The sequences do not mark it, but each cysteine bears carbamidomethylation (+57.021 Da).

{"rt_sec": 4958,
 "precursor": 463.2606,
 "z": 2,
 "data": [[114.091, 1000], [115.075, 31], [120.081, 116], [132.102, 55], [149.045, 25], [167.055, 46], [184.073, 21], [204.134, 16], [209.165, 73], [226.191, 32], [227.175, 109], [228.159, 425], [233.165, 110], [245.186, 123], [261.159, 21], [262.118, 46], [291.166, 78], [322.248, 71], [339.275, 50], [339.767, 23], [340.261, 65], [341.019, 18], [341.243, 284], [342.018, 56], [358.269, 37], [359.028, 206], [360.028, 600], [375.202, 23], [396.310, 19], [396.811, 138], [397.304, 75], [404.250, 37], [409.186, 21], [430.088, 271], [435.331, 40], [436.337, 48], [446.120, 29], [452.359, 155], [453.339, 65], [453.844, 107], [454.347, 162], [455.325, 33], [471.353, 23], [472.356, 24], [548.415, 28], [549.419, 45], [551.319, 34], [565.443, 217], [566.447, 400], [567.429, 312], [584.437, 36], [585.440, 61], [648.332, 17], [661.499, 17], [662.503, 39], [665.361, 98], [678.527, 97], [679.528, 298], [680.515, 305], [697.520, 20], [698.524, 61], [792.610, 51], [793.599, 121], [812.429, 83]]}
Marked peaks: 204.134 [y2 +GK] | 291.166 [y3 +S] | 404.250 [y4 +L] | 551.319 [y5 +F] | 665.361 [y6 +N] | 812.429 [y7 +F] | 261.159 [b2 +IF] | 375.202 [b3 +N] | 648.332 [y6-NH3] | 233.165 [a2] | 120.081 [Imm-F]
Peptide call: IFNFLSGK
Match probability: 0.90
PTMs: none
Chemical formula: C45H68N10O11
Theoretical neutral mass: 924.5069 Da
Source protein: peptidylprolyl isomerase (A0A0F7SW00)
Taxon: Phaffia rhodozyma
Residues whose order the peaks leave open: G7-K8

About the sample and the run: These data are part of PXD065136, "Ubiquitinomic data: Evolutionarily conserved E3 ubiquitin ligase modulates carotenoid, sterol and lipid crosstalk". Organism of origin: Phaffia rhodozyma. The sample: strain: CBS 6938; material: cells; time: 12 h culture; extract: K-ε-GG ubiquitin remnant peptide enrichment. Protease for the digest: trypsin. For these measurements the instrument was Q Exactive HF-X and fragmentation was done by HCD.